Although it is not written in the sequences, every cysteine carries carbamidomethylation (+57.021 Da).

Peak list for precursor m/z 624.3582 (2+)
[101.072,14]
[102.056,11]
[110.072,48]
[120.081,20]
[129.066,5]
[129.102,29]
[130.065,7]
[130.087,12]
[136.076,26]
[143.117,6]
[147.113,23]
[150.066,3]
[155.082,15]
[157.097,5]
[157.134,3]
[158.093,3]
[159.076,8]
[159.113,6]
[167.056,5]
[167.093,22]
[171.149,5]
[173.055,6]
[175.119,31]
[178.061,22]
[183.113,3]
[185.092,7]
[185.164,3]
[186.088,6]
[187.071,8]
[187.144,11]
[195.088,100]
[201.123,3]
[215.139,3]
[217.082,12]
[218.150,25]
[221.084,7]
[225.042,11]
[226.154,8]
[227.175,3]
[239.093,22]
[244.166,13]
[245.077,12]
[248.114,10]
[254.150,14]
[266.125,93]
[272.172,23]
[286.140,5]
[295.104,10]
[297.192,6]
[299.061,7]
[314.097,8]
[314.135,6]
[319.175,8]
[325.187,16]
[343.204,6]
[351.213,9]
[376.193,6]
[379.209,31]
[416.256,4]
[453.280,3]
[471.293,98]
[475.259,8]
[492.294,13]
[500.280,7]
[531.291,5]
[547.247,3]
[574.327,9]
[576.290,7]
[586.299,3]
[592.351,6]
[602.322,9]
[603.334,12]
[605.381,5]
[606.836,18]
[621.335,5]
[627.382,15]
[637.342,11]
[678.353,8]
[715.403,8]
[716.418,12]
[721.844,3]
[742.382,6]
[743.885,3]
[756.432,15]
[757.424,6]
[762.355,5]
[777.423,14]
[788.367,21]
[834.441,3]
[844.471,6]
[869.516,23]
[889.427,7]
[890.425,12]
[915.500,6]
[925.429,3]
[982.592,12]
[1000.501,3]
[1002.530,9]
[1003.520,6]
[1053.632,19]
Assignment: GHALLEGVPGVAK
Estimated confidence: 99%
Monoisotopic mass: 1246.7034 Da | Bonds covered: 9 of 12 | Taxon: Frankia alni | Measured neutral mass: 1246.702 Da | Residues the ladder does not order: G1-H2, P9-V11
Fragment matches: 195.088 is b2 | 471.293 is y5 | 266.125 is b3 | 110.072 is immonium H | 379.209 is b4 | 129.102 is y1-H2O | 218.150 is y2 | 869.516 is y9 | 147.113 is y1 | 167.093 is a2 | 1053.632 is y11 | 325.187 is internal PGVA | 756.432 is y8 | 155.082 is internal PG | 627.382 is y7 | 777.423 is b8 | 254.150 is internal GVP | 492.294 is b5 | 130.087 is y1-NH3 | 982.592 is y10 | 102.056 is immonium E | 248.114 is b3-H2O | 351.213 is a4 | 678.353 is b7 | 187.071 is internal EG | 159.076 is internal EG-CO | 621.335 is b6 | 157.097 is internal GV | 286.140 is internal EGV | 201.123 is y2-NH3 | 227.175 is internal LL

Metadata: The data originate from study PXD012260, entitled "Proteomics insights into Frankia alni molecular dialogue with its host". Organism: Frankia alni ACN14a. Experimental condition: strain: ACN14a. Digest: trypsin. Note that the instrument was Q Exactive.